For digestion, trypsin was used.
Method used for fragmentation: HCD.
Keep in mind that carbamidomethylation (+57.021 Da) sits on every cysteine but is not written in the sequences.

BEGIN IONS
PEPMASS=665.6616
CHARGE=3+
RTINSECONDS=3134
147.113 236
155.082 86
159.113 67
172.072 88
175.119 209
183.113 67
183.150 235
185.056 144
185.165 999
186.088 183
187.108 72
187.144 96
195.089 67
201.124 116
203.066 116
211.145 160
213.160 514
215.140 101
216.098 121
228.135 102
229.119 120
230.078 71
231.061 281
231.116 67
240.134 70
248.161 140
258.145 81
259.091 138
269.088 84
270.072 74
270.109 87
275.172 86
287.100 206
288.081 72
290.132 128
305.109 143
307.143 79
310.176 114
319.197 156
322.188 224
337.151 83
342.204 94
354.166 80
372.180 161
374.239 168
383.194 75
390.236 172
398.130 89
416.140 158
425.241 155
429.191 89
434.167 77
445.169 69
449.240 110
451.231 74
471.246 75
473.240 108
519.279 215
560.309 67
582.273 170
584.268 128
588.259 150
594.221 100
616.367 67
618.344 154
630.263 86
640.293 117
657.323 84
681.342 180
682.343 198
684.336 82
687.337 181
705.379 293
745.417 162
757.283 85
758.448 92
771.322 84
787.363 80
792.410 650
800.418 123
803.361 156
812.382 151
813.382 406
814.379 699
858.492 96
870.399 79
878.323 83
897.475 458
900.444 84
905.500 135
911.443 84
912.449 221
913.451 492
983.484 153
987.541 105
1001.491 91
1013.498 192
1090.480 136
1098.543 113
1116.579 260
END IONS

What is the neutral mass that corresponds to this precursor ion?
M = (m/z − 1.00728) × 3 = 1993.963 Da.

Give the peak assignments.
y1 = 147.113, a2 = 185.165, y4-NH3++ = 187.108, b2 = 213.160, y2 = 248.161, int. GND = 287.100, y3 = 319.197, y4 = 390.236, int. DNFG = 434.167, int. SQDN = 445.169, y5 = 519.279, y6 = 618.344, b6-NH3 = 640.293, b6 = 657.323, y7 = 705.379, b7-NH3 = 787.363, y8 = 792.410, y9 = 905.500, b10 = 1090.480

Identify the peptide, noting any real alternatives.
LVSQDNFGNDLSSVEAATK [very high]
Looks chimeric with: LVQYHQMTVPLVDYYK [z=3] - y2 = 310.176, y3 = 473.240, y5 = 687.337, y6 = 800.418, y7 = 897.475, b7 = 900.444, b8 = 1001.491